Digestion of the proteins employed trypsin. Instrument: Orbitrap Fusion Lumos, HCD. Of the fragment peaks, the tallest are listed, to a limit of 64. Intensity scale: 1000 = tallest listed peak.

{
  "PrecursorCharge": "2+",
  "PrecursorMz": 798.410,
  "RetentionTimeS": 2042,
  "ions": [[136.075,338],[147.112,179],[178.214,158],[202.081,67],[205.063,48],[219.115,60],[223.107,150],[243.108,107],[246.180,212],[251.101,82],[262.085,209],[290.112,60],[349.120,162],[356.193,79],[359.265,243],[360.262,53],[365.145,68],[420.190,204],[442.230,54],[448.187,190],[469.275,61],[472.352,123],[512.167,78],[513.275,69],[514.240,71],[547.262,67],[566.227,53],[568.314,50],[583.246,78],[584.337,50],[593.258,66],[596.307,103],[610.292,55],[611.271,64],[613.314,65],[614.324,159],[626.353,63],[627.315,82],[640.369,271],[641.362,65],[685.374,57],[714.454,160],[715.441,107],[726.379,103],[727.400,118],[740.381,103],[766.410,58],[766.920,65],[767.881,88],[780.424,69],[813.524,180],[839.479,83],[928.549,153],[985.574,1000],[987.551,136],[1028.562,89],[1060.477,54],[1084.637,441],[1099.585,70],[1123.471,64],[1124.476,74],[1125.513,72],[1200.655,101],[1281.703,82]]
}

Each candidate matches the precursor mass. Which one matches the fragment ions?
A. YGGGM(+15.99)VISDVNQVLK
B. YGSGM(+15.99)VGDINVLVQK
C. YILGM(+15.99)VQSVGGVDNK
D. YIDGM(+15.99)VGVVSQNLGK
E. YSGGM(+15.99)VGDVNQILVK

The answer is E. The number of matched b and y ions is 2 for A, 6 for B, 1 for C, 1 for D and 12 for E.

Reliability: near certain
What each peak is: immonium Y 136.075; y(1) 147.112; int(SGG) 202.081; int(GM(+15.99)) 205.063; a(2) 223.107; int(NQ) 243.108; y(2) 246.180; b(2) 251.101; int(GGM(+15.99)) 262.085; b(3)-H2O 290.112; int(SGGM(+15.99)) 349.120; int(NQI) 356.193; y(3) 359.265; b(4) 365.145; b(5)-CH4SO 448.187; int(NQIL) 469.275; y(4) 472.352; y(6) 714.454; prec-CH4SO++ 766.410; y(7) 813.524; y(8) 928.549; y(9) 985.574; b(11)-CH4SO 1060.477; y(10) 1084.637; b(11) 1124.476